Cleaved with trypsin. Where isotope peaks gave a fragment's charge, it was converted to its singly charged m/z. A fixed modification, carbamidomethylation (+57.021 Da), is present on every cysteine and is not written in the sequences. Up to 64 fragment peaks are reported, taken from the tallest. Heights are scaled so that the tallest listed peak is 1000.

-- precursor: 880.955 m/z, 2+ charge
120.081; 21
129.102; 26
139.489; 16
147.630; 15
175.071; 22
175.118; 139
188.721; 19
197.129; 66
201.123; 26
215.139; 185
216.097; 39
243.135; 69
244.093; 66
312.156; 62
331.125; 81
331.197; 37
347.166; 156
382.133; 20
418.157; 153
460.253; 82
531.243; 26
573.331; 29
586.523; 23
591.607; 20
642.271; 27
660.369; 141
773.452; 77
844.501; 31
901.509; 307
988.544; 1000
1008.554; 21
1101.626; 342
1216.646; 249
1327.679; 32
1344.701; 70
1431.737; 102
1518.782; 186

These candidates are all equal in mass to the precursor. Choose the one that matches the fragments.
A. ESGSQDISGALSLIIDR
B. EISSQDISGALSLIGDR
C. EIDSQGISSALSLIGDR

Answer: B

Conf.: 99%
Peak assignments: 175.12: y1; 347.17: y3; 460.25: y4; 573.33: y5; 660.37: y6; 773.45: y7; 844.50: y8; 901.51: y9; 988.54: y10; 1101.63: y11; 1216.65: y12; 1344.70: y13; 1431.74: y14; 1518.78: y15; 243.14: b2; 1327.68: y13-NH3; 312.16: b3-H2O; 642.27: b6-H2O; 215.14: a2; 175.07: internal-SS; 201.12: internal-IS; 216.10: internal-SQ; 244.09: internal-QD; 331.13: internal-SQD; 418.16: internal-SSQD